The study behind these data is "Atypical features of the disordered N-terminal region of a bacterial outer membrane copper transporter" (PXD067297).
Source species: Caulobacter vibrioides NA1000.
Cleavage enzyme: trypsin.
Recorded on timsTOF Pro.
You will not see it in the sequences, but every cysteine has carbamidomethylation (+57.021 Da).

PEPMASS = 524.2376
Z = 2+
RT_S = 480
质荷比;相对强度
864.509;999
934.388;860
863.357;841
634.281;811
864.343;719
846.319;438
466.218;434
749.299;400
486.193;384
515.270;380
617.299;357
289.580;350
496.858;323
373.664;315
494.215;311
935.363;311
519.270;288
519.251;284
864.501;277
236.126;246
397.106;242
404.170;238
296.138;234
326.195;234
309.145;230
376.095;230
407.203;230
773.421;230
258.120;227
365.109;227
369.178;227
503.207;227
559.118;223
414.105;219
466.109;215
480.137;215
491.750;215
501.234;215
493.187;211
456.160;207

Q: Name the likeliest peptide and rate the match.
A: LANDDTQDR
Estimated probability: 0.99
Next best: none close

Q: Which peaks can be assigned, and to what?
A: 501.234 y4-H2O+ | 519.251 y4+ | 634.281 y5+ | 749.299 y6+ | 846.319 y7-NH3+ | 863.357 y7+ | 934.388 y8+

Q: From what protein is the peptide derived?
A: SapC surface layer protein (CCNA_00215, A0A0H3C4Q7), residues 111 to 119.

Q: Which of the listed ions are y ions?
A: y4, y5, y6, y7 and y8.

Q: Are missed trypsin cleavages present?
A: Count: 0.